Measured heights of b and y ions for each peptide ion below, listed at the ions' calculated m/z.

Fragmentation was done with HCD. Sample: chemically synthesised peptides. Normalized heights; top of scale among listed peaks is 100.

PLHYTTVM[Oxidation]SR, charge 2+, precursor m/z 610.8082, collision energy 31
<peaks>
175.119  5 "y1+"
211.144  5 "b2+"
262.151  2 "y2+"
348.203  28 "b3+"
409.186  2 "y3+"
505.740  100 "y8++"
508.255  4 "y4+"
511.266  7 "b4+"
562.282  9 "y9++"
609.302  9 "y5+"
612.314  2 "b5+"
710.350  44 "y6+"
713.362  1 "b6+"
873.413  60 "y7+"
1010.472  13 "y8+"
1123.556  1 "y9+"
</peaks>

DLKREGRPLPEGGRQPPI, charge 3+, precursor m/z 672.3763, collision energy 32
<peaks>
132.102  6 "y1+"
229.118  11 "b2+"
229.155  36 "y2+"
326.207  100 "y3+"
428.243  56 "b7++"
475.756  16 "y9++"
533.312  13 "b9++"
642.357  14 "b5+"
646.359  37 "b11++"
687.386  34 "y13++"
703.381  12 "b13++"
724.410  27 "y7+"
751.907  23 "y14++"
781.432  38 "b14++"
853.453  9 "y8+"
950.505  40 "y9+"
1160.642  17 "y11+"
</peaks>

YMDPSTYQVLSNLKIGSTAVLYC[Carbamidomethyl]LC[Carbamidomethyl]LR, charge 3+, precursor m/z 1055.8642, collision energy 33
<peaks>
175.119  50 "y1+"
295.111  20 "b2+"
410.138  34 "b3+"
448.234  16 "y3+"
561.318  11 "y4+"
721.348  35 "y5+"
827.444  11 "y14++"
883.986  9 "y15++"
884.412  63 "y6+"
997.496  51 "y7+"
1041.066  9 "y18++"
1096.564  28 "y8+"
1167.601  24 "y9+"
1268.649  24 "y10+"
1355.681  15 "y11+"
1359.680  17 "b24++"
1378.727  12 "y24++"
1412.703  100 "y12+"
1525.786  44 "y13+"
1653.881  16 "y14+"
</peaks>

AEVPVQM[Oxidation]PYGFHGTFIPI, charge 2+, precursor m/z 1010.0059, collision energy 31
<peaks>
201.087  36 "b2+"
229.155  100 "y2+"
300.155  6 "b3+"
342.239  3 "y3+"
397.208  6 "b4+"
496.277  2 "b5+"
624.335  2 "b6+"
698.342  1 "y12++"
715.332  1 "b13++"
771.371  4 "b7+"
784.435  2 "y7+"
839.390  1 "b15++"
860.432  2 "y15++"
974.487  1 "y17++"
988.525  1 "y9+"
1248.641  9 "y11+"
1372.635  1 "b12+"
1395.677  2 "y12+"
1523.735  1 "y13+"
1530.705  1 "b14+"
1677.773  2 "b15+"
1719.856  2 "y15+"
1790.857  3 "b16+"
</peaks>